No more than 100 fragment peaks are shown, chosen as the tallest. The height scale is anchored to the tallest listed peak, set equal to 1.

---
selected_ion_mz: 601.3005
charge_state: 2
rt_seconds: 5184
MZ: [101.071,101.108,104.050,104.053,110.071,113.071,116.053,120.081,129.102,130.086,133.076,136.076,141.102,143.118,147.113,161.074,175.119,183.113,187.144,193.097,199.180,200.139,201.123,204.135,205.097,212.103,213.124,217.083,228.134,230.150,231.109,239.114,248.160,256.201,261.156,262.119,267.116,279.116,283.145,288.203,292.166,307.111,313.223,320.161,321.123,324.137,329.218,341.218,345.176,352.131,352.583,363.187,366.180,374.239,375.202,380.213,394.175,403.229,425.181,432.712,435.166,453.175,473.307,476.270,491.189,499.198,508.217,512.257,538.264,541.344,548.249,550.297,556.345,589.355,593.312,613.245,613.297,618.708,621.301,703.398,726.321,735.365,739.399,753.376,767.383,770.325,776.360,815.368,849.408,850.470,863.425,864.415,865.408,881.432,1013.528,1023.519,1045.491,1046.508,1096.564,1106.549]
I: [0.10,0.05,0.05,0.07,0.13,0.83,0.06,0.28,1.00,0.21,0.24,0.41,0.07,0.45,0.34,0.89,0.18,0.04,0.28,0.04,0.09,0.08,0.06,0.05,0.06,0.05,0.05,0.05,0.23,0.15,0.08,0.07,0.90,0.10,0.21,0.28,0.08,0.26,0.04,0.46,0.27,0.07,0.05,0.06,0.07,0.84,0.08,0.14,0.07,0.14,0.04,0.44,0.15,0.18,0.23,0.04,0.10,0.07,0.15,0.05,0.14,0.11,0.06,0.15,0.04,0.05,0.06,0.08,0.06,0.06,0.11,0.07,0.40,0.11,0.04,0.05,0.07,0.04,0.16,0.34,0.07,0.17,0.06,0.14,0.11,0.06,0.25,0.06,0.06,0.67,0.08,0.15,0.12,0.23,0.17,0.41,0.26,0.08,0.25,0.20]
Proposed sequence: (cam)-MYFNLIDTK
Confidence: moderate, 75%
Alternative assignments: M(cam)YFNLIDTK - very weak, 15%
Precursor neutral mass: 1200.586 Da
Peak labels for the leading candidate: 129.102 y1-H2O; 248.160 y2; 161.074 a1; 324.137 a2; 850.470 y7; 363.187 y3; 136.076 imm. Y; 147.113 y1; 703.398 y6; 120.081 imm. F; 375.202 int(FNL); 130.086 y1-NH3; 1013.528 y8; 230.150 y2-H2O; 476.270 y4; 425.181 int(YFN); 341.218 int(NLI); 352.131 b2; 589.355 y5; 104.053 imm. M; 345.176 y3-H2O; 726.321 b5; 538.264 int(YFNL); 499.198 b3; 101.108 imm. K; 613.245 b4

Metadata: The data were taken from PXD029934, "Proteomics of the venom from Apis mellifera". Taxonomy: Apis mellifera. Proteolysis was carried out with trypsin. These spectra were measured on Q Exactive HF-X.